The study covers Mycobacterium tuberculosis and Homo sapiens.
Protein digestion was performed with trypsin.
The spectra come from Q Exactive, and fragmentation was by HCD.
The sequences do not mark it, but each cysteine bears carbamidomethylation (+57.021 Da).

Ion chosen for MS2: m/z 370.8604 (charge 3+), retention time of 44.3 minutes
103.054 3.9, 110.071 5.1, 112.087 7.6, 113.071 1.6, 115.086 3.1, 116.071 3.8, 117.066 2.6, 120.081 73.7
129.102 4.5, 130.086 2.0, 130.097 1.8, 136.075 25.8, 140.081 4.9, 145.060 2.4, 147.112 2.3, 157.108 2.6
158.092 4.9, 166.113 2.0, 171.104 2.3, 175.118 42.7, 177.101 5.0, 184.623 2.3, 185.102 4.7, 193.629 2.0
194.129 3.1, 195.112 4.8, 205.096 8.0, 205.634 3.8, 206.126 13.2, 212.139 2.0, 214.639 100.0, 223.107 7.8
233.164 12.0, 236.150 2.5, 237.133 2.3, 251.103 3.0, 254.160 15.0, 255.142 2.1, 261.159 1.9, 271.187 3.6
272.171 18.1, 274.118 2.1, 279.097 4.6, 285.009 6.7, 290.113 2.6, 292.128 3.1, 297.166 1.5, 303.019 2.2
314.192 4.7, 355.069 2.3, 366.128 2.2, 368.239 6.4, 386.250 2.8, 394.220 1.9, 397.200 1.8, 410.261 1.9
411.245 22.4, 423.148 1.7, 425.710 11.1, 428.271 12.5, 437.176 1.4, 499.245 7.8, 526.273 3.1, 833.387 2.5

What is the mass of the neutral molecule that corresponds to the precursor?
First m/z − 1.00728, then × 3: 1109.559 Da.

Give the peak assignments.
y(3)++ = 214.639, Imm-F = 120.081, y(1) = 175.118, Imm-Y = 136.075, y(3)-NH3 = 411.245, internal PR = 254.160, y(3)-NH3++ = 206.126, y(3) = 428.271, a(2) = 233.164, y(7)++ = 425.710, internal FG = 205.096, internal SY-CO = 223.107, y(8)++ = 499.245, Imm-R-NH3 = 112.087, internal FG-CO = 177.101, y(1)-NH3 = 158.092, y(2)-NH3 = 314.192, internal YD = 279.097, internal FGS = 292.128, y(4)-NH3 = 526.273, internal SY = 251.103, y(1)-H2O = 157.108, internal GS-CO = 117.066, y(7)-NH3 = 833.387, internal GS = 145.060, internal SYD = 366.128, internal FGS-H2O = 274.118, y(2)++ = 166.113, y(3)-H2O = 410.261, b(2) = 261.159, y(6)++ = 397.200, internal GSYD = 423.148

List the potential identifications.
1) IFGSYDPRR, probability 99%

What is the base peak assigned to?
The ion at m/z 214.639 is y(3)++, corresponding to the last 3 residues (PRR), charge 2+.